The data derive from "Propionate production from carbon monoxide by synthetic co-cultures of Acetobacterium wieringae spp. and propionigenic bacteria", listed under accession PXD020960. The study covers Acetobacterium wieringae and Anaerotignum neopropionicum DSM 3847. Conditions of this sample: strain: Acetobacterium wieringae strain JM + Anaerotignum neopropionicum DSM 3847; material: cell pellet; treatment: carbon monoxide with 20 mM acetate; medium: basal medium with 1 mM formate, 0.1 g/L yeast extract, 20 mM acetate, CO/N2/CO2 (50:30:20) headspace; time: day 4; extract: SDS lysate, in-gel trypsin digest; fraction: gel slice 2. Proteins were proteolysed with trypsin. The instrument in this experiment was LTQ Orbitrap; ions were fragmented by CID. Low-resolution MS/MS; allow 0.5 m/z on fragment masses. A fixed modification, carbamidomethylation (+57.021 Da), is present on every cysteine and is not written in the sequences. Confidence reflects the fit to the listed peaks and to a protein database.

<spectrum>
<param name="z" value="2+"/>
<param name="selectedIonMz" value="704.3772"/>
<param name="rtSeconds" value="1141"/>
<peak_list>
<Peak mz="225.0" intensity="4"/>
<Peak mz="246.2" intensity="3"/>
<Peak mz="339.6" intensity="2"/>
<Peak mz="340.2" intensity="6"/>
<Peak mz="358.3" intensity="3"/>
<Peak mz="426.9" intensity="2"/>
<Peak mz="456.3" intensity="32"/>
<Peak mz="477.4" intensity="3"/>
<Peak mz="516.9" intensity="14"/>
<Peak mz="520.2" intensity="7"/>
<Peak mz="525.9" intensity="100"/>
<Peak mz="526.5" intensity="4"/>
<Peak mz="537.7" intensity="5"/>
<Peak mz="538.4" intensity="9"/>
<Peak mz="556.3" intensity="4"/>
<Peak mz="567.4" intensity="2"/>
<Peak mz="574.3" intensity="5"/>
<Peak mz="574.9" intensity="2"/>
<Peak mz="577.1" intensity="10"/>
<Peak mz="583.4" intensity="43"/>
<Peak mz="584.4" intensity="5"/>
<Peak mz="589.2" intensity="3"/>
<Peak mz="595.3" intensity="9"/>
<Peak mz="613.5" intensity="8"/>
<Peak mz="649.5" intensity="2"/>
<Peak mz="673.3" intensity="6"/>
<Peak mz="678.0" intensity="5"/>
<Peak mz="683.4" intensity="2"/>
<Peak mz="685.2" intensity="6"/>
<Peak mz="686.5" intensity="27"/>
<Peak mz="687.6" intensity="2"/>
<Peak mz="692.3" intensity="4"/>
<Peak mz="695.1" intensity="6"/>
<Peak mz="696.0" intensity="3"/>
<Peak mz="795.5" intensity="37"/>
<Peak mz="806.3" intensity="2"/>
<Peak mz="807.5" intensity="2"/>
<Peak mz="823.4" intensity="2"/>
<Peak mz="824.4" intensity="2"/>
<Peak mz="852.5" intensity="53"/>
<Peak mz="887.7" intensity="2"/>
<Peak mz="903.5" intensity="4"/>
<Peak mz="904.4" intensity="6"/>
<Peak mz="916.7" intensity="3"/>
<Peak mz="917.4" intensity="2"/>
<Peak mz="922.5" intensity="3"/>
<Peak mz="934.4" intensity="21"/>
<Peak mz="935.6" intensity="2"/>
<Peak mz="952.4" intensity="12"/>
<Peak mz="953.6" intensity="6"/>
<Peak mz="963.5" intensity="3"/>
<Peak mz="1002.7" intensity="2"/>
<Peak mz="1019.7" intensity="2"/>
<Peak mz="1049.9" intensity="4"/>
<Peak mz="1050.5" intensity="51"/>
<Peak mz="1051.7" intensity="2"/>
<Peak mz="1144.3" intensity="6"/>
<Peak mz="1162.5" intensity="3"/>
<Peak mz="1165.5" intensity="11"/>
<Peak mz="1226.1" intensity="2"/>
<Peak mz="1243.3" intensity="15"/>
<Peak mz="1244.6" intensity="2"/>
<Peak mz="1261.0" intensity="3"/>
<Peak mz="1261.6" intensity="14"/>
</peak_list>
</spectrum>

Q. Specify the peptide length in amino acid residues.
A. 13 residues in total.

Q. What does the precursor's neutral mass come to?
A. 1406.740 Da; that is (m/z − 1.00728) times 2.

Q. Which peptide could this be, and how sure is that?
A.
#1 ELDPTGPNQPIVK (very high, 99%)

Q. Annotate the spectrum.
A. 246.2 y2+ +VK, 456.3 y4+ +PI, 795.5 y7+ +PNQ, 852.5 y8+ +G, 426.9 y8++, 477.4 y9++ +T, 1050.5 y10+ +P, 525.9 y10++, 1165.5 y11+ +D, 583.4 y11++, 358.3 b3+ +ELD, 556.3 b5+ +PT, 824.4 b8+ +GPN, 952.4 b9+ +Q, 1162.5 b11+ +PI, 1261.6 b12+ +V, 567.4 y5-NH3+, 516.9 y10-H2O++, 340.2 b3-H2O+, 538.4 b5-H2O+, 595.3 b6-H2O+, 692.3 b7-H2O+, 806.3 b8-H2O+, 934.4 b9-H2O+, 1244.6 b12-NH3+, 1051.7 y10+ isotope

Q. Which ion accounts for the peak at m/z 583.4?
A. The peak at m/z 583.4 belongs to y11++, i.e. the last 11 residues (DPTGPNQPIVK), charge 2+.

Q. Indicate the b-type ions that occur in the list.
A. b3, b5, b8, b9, b11 and b12.

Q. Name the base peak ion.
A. m/z 525.9 corresponds to y10++, i.e. the last 10 residues (PTGPNQPIVK), charge 2+.

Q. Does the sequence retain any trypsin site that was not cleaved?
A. The peptide contains none.